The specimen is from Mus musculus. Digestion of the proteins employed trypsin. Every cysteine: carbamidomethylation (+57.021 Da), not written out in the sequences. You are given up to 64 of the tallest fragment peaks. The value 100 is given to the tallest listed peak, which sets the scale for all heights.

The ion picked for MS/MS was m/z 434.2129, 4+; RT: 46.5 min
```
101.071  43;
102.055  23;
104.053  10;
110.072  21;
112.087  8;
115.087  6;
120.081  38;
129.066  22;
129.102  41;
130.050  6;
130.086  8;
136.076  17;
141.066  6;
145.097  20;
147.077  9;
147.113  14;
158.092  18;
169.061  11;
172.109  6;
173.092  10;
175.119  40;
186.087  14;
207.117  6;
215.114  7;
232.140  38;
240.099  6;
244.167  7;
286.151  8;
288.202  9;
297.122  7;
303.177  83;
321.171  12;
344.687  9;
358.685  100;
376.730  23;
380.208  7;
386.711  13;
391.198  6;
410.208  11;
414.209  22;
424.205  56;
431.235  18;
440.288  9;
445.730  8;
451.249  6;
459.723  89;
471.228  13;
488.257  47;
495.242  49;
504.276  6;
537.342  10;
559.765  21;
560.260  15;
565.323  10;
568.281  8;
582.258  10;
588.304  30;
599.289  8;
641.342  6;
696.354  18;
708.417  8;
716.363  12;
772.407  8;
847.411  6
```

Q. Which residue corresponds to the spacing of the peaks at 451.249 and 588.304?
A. A difference of 137.055 is observed; it matches histidine (H), residue mass 137.059.

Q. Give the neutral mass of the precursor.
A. 1732.822 Da; that is (m/z − 1.00728) times 4.

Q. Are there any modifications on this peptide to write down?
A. None to report.

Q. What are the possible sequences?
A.
#1 RFFHQMAAEQGQAGR (99%)

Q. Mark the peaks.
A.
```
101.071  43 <immonium Q>;
102.055  23 <immonium E>;
104.053  10 <immonium M>;
110.072  21 <immonium H>;
112.087  8 <immonium R-NH3>;
115.087  6 <?>;
120.081  38 <immonium F>;
129.066  22 <int(AG)>;
129.102  41 <?>;
130.050  6 <?>;
130.086  8 <?>;
136.076  17 <?>;
141.066  6 <?>;
145.097  20 <?>;
147.077  9 <?>;
147.113  14 <?>;
158.092  18 <y1-NH3>;
169.061  11 <?>;
172.109  6 <?>;
173.092  10 <?>;
175.119  40 <y1>;
186.087  14 <int(QG)>;
207.117  6 <?>;
215.114  7 <y2-NH3>;
232.140  38 <y2>;
240.099  6 <?>;
244.167  7 <?>;
286.151  8 <y3-NH3>;
288.202  9 <?>;
297.122  7 <?>;
303.177  83 <y3>;
321.171  12 <?>;
344.687  9 <?>;
358.685  100 <b5^2>;
376.730  23 <?>;
380.208  7 <?>;
386.711  13 <?>;
391.198  6 <?>;
410.208  11 <?>;
414.209  22 <y4-NH3>;
424.205  56 <b6^2>;
431.235  18 <y4>;
440.288  9 <?>;
445.730  8 <?>;
451.249  6 <b3>;
459.723  89 <b7^2>;
471.228  13 <y5-NH3>;
488.257  47 <y5>;
495.242  49 <b8^2>;
504.276  6 <?>;
537.342  10 <?>;
559.765  21 <b9^2>;
560.260  15 <int(FFHQ)>;
565.323  10 <?>;
568.281  8 <?>;
582.258  10 <?>;
588.304  30 <b4>;
599.289  8 <y6-NH3>;
641.342  6 <?>;
696.354  18 <?>;
708.417  8 <?>;
716.363  12 <b5>;
772.407  8 <?>;
847.411  6 <?>
```

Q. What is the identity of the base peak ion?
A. m/z 358.685 is due to b5^2, that is, the first 5 residues (RFFHQ), charge 2+.

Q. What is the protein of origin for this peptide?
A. Proline dehydrogenase 1, mitochondrial (Prodh, Q9WU79), residues 255 to 269.

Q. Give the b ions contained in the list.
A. b3, b4, b5, b6, b7, b8 and b9.